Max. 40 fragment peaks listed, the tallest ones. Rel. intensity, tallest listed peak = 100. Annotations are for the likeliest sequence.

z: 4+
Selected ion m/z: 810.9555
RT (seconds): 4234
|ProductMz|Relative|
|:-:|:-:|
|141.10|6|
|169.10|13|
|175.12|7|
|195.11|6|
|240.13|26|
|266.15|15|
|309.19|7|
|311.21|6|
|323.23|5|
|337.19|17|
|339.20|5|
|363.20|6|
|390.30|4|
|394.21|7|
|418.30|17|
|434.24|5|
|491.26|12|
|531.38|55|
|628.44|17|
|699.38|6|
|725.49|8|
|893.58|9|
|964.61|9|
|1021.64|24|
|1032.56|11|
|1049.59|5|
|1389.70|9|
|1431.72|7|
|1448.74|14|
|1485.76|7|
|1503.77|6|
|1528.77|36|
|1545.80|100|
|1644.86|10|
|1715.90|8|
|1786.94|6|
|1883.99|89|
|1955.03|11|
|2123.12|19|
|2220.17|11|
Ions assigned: 175.12 y1 +R | 699.38 y7 | 1049.59 y10 +PPR | 1448.74 y14 | 1545.80 y15 +P | 1644.86 y16 +V | 1715.90 y17 +A | 1786.94 y18 +A | 1883.99 y19 +P | 1955.03 y20 +A | 2123.12 y22 +PA | 2220.17 y23 +P | 418.30 b1 +(+304.21)-L | 531.38 b2 +L | 628.44 b3 +P | 725.49 b4 +P | 893.58 b6 +PA | 964.61 b7 +A | 1021.64 b8 +G | 1032.56 y10-NH3 | 1431.72 y14-NH3 | 1528.77 y15-NH3 | 390.30 a1 | 141.10 int. PA-CO | 169.10 int. PA | 195.11 int. PP | 240.13 int. PAA | 266.15 int. PPA | 337.19 int. PPAA | 339.20 int. PAAV | 363.20 int. PPPA | 394.21 int. PPAAG | 434.24 int. PPPAA | 491.26 int. PPPAAG
Best hit: (+304.21)-LLPPPAAGPPAAPAAVPPAAC(+57.02)PPRPTAPASR
Reliability: very strong, 99%
PTMs: a TMTpro tag on the N-terminus and carbamidomethylation on C21 | Monoisotopic mass: 3239.7926 Da | Cleavages seen: 18 of 30

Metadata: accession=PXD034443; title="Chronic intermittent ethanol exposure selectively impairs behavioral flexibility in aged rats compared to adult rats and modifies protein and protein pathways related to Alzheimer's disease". Derived from Rattus norvegicus. Sample conditions: material: hippocampus; time: aged (70 weeks old at start); tmt mix: ethanol gavage and water gavage rats; fraction: 16. Digestion was done with trypsin. These spectra were measured on Q Exactive HF.